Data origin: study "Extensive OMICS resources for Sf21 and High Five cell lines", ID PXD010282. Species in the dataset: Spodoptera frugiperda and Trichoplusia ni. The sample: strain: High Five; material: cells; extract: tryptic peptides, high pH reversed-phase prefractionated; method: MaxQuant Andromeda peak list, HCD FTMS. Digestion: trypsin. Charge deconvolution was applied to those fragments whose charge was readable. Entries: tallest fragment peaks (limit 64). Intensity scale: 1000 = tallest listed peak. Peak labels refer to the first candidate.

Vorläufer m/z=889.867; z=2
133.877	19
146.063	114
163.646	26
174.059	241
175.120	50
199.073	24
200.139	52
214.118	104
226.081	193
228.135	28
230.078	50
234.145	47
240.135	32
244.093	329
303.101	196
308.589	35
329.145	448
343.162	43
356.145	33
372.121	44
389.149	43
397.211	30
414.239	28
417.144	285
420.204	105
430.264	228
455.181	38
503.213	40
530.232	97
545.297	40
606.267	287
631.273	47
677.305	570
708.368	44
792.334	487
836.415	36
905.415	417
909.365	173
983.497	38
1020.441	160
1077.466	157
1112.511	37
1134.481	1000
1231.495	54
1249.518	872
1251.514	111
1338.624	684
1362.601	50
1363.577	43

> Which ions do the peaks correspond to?
146.063 is a1, 174.059 is b1, 175.120 is y1, 200.139 is NL-CO internal, 226.081 is EN-H2O internal, 228.135 is NL internal, 230.078 is DGG internal, 244.093 is EN internal, 303.101 is b2, 343.162 is NLD internal, 389.149 is a3, 417.144 is b3, 420.204 is y3, 530.232 is b4, 606.267 is y5, 677.305 is y6, 792.334 is y7, 905.415 is y8, 1020.441 is y9, 1077.466 is y10, 1134.481 is y11, 1231.495 is y12-H2O, 1249.518 is y12, 1362.601 is y13

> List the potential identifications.
#1 [Acetyl]-MENLDGGDIDAGENMR | 0.99